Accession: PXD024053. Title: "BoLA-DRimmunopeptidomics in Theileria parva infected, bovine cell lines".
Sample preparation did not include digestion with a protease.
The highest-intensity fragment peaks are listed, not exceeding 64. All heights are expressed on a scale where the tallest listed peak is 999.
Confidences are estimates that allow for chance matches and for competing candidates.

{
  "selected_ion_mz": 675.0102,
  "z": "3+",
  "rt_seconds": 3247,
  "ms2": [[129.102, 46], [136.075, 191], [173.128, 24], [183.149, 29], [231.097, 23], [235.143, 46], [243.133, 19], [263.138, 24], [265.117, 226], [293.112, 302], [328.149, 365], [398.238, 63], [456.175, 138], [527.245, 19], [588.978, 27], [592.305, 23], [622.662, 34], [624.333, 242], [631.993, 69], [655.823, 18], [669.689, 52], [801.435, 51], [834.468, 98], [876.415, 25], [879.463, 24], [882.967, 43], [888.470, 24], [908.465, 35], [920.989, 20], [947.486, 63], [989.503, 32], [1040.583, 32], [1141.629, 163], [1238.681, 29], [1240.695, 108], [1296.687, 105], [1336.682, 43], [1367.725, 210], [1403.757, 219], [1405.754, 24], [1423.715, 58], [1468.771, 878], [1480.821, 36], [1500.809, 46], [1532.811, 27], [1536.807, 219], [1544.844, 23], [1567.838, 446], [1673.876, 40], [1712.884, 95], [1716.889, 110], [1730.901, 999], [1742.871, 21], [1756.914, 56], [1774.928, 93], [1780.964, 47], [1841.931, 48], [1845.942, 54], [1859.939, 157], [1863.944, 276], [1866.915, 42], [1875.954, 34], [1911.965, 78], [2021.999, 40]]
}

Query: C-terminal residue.
Residue: aspartate (D).

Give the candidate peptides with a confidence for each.
YEYVTALQNLRESKPPD
Est. probability: 99%

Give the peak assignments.
imm(Y) (136.075); y2 (231.097); y5-18^2 (263.138); a2 (265.117); b2 (293.112); y3 (328.149); b3 (456.175); y10^2 (592.305); y11 (1296.687); y12 (1367.725); y13 (1468.771); y14 (1567.838); y15-18 (1712.884); y15 (1730.901); y16-18 (1841.931); y16 (1859.939)

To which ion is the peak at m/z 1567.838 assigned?
The peak at m/z 1567.838 is assigned to y14, which represents the last 14 residues (VTALQNLRESKPPD), charge 1+.